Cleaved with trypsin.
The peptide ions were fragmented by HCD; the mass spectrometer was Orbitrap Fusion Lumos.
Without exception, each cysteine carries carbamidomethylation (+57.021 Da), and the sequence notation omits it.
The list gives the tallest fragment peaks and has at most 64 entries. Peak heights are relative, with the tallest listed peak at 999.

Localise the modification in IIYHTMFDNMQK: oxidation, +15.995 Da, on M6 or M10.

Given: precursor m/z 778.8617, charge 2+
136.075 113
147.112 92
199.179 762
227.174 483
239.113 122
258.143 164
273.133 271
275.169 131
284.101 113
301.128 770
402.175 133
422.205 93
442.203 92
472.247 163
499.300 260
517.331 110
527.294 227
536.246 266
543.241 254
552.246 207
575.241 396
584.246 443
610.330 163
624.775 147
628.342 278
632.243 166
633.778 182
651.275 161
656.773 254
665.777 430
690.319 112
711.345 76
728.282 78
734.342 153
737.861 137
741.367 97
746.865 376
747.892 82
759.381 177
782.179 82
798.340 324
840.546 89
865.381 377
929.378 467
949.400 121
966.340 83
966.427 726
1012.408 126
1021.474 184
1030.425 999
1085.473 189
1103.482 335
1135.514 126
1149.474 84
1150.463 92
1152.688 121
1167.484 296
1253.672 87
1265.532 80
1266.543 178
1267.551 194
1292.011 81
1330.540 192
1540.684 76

The ions y4 at 536.246, y6 at 798.340 and b8 at 1021.474 fit M10 and not M6. The peptide is IIYHTMFDNM(+15.99)QK; the site is M10.

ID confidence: confident, 99%
Peaks accounted for: y1 at 147.112, y2 at 275.169, y3 at 422.205, y4 at 536.246, y5 at 651.275, y6 at 798.340, y7 at 929.378, y8 at 1030.425, y9 at 1167.484, y9²⁺ at 584.246, y10 at 1330.540, y10²⁺ at 665.777, b2 at 227.174, b4 at 527.294, b5 at 628.342, b6 at 759.381, b8 at 1021.474, b9 at 1135.514, y2-NH3 at 258.143, y4-CH4SO at 472.247, y6-CH4SO at 734.342, y7-CH4SO at 865.381, y8-CH4SO at 966.427, y8-H2O at 1012.408, y9-CH4SO at 1103.482, y9-H2O at 1149.474, y9-NH3 at 1150.463, y9-CH4SO²⁺ at 552.246, y9-H2O²⁺ at 575.241, y10-CH4SO at 1266.543, y10-CH4SO²⁺ at 633.778, y10-H2O²⁺ at 656.773, b5-H2O at 610.330, b6-H2O at 741.367, b10-NH3 at 1265.532, a2 at 199.179, a4 at 499.300, parent-CH4SO²⁺ at 746.865, HT internal at 239.113, YH-CO internal at 273.133, YH internal at 301.128, YHT internal at 402.175, imm(Y) at 136.075, y10-CH4SO+i at 1267.551